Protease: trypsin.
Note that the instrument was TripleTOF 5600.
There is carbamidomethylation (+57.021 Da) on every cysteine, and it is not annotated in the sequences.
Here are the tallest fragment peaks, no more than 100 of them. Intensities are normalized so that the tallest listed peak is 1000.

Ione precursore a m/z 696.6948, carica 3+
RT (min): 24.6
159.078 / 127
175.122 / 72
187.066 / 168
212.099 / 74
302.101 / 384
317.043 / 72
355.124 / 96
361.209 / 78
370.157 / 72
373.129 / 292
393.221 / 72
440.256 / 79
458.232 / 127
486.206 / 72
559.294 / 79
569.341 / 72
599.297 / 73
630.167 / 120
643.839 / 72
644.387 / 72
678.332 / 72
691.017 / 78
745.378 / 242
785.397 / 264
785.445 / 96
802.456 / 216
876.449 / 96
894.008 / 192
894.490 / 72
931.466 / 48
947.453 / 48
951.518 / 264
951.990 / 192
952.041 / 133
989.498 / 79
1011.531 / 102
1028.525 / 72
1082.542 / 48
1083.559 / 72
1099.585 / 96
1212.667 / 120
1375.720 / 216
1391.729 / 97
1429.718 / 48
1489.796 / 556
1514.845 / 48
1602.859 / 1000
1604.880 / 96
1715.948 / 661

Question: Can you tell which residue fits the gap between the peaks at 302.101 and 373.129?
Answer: The spacing of 71.028 matches alanine (A), whose residue mass is 71.037.

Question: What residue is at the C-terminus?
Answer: Arginine, R.

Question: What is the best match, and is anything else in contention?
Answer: DADALLNYLASRPEVIGDR, near certain

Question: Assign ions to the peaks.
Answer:
159.078  a(2)
175.122  y(1)
302.101  b(3)
355.124  b(4)-H2O
373.129  b(4)
599.297  b(6)
691.017  precursor-NH3 3+
745.378  y(13) 2+
894.008  y(16) 2+
951.518  y(17) 2+
989.498  b(9)
1011.531  y(9)-NH3
1082.542  y(10)-NH3
1099.585  y(10)
1212.667  y(11)
1375.720  y(12)
1489.796  y(13)
1602.859  y(14)
1715.948  y(15)

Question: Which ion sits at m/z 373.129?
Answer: The peak at m/z 373.129 is assigned to b(4), which represents the first 4 residues (DADA), charge 1+.